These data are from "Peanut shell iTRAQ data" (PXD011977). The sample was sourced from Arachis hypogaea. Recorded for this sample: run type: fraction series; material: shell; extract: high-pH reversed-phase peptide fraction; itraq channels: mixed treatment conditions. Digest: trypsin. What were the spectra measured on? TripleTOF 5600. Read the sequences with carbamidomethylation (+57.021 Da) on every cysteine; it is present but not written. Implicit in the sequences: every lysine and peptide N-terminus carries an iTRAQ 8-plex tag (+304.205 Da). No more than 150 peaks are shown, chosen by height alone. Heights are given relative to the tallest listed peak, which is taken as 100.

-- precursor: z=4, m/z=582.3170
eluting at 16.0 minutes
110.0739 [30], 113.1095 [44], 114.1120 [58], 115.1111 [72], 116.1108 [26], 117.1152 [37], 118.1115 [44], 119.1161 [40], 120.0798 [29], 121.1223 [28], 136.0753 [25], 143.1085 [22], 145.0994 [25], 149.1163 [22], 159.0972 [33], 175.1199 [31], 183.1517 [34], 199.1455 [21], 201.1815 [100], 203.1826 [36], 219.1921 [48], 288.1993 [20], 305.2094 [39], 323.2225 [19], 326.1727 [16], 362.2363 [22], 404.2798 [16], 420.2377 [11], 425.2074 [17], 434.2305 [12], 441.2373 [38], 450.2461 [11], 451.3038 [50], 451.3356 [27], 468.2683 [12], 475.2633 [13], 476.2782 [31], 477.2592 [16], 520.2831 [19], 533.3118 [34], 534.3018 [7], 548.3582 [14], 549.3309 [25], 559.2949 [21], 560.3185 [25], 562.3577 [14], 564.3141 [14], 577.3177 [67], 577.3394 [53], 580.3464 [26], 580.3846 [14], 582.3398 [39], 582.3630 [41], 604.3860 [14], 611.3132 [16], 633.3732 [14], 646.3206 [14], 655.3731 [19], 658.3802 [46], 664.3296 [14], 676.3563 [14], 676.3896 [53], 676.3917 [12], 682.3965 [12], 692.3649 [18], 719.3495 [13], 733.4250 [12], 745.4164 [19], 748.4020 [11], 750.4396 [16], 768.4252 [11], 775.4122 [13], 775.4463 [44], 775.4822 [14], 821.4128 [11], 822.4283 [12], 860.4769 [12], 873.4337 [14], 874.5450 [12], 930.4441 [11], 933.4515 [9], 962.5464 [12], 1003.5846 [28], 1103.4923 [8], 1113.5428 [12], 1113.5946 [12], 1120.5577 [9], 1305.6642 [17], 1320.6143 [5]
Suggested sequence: GNTVVVEPIDTESTEK 0.99
Mass error: -5.8 ppm
Share of listed intensity explained: 35%
Cleavages seen: 9 of 15
Neutral mass: 2325.239 Da
Identified fragments: 768.4252 (y4), 1113.5428 (y7), 362.2363 (b1), 476.2782 (b2), 577.3177 (b3), 676.3917 (b4), 775.4463 (b5), 874.5450 (b6), 1003.5846 (b7), 562.3577 (y2-18), 750.4396 (y4-18), 1305.6642 (y9-18), 658.3802 (b4-18), 549.3309 (a3), 326.1727 (int. VEP), 305.2094 (intact tag), 113.1095 (reporter), 114.1120 (reporter), 115.1111 (reporter), 116.1108 (reporter), 117.1152 (reporter), 118.1115 (reporter), 119.1161 (reporter), 121.1223 (reporter)